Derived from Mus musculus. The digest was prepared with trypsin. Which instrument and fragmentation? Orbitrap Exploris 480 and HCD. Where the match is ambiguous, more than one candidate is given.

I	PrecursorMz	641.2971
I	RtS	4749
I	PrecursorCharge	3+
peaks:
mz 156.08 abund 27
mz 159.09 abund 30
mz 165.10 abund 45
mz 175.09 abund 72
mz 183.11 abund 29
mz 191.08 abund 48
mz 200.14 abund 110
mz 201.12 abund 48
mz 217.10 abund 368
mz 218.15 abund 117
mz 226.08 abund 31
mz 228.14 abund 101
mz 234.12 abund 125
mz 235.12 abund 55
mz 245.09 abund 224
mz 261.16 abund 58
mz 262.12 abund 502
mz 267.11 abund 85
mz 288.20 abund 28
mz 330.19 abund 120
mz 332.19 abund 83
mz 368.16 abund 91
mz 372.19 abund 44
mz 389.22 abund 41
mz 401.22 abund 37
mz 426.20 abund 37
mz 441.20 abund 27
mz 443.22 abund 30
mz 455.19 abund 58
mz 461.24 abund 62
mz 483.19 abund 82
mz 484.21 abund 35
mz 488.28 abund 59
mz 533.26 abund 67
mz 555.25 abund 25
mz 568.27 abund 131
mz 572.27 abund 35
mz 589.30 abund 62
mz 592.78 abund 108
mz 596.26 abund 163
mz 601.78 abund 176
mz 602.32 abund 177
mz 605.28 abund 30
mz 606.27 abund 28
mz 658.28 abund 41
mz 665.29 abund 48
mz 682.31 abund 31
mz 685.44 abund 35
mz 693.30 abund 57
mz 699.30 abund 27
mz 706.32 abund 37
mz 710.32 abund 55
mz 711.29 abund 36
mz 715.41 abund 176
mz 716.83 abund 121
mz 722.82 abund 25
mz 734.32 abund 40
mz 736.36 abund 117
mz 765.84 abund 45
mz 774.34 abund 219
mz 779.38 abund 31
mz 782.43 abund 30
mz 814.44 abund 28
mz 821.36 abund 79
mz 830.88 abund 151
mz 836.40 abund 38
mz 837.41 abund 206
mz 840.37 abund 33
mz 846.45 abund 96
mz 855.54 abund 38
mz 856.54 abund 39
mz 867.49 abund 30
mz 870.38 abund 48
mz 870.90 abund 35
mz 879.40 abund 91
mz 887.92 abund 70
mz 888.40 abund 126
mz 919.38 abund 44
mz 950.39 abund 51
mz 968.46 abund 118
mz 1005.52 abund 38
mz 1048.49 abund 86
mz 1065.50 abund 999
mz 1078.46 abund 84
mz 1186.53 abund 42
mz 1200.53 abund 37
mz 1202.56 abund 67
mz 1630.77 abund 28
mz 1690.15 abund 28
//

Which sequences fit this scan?
FNLDTEHPMTFQENAK [99%]

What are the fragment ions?
y2-H2O+ 200.14, y2-NH3+ 201.12, y2+ 218.15, internal NL 228.14, a2+ 234.12, b2-NH3+ 245.09, b2+ 262.12, internal EH 267.11, y3+ 332.19, internal TEH 368.16, y4-H2O+ 443.22, y4+ 461.24, y9++ 533.26, y5-NH3+ 572.27, y5+ 589.30, y10-H2O++ 592.78, y10++ 601.78, internal PMTFQ 605.28, y12++ 716.83, b12-NH3++ 722.82, internal PMTFQE 734.32, y6+ 736.36, y13-NH3++ 765.84, y13++ 774.34, y14++ 830.88, y7+ 837.41, b7-NH3+ 840.37, y15-NH3++ 879.40, y15++ 887.92, b15++ 888.40, y8+ 968.46, y9-NH3+ 1048.49, y9+ 1065.50, b10+ 1186.53, y10+ 1202.56

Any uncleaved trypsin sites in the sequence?
No site was missed.

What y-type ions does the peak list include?
y2, y3, y4, y5, y6, y7, y8, y9, y10, y12, y13, y14 and y15.